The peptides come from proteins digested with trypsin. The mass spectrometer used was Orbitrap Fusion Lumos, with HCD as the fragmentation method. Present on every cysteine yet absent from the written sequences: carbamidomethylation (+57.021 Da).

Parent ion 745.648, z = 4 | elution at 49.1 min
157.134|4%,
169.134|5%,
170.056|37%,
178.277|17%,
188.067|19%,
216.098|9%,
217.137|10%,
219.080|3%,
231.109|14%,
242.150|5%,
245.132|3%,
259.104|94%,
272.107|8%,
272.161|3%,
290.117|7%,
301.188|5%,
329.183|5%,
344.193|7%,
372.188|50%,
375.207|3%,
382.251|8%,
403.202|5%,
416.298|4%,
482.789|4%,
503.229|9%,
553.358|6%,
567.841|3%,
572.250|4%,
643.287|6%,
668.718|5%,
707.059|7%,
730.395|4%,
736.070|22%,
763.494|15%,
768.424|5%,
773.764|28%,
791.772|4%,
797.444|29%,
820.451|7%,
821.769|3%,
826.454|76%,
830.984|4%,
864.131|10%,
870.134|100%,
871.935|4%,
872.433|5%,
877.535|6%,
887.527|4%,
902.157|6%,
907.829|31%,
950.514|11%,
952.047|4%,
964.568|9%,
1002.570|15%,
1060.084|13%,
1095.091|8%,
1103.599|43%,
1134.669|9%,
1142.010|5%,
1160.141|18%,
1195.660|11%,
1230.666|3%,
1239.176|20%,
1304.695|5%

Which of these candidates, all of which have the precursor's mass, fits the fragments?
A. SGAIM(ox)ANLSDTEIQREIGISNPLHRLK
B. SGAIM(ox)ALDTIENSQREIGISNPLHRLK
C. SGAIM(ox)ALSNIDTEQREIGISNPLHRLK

The answer is SGAIM(ox)ANLSDTEIQREIGISNPLHRLK, option A. Matching the b and y ions to the spectrum gives 22 for A, 12 for B and 14 for C.

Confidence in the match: 0.98
Annotated peaks: 216.098 = b(3)+ | 242.150 = int. GAI | 301.188 = a(4)+ | 329.183 = b(4)+ | 372.188 = int. GISN | 382.251 = y(6)++ | 403.202 = int. AIM(ox)A | 416.298 = y(3)+ | 482.789 = y(8)++ | 553.358 = y(4)+ | 567.841 = y(10)++ | 643.287 = b(7)-H2O+ | 668.718 = y(17)+++ | 707.059 = y(18)+++ | 736.070 = y(19)+++ | 763.494 = y(6)+ | 773.764 = y(20)+++ | 830.984 = y(14)++ | 877.535 = y(7)+ | 887.527 = y(15)++ | 952.047 = y(16)++ | 964.568 = y(8)+ | 1002.570 = y(17)++ | 1060.084 = y(18)++ | 1095.091 = y(19)-NH3++ | 1103.599 = y(19)++ | 1134.669 = y(10)+ | 1160.141 = y(20)++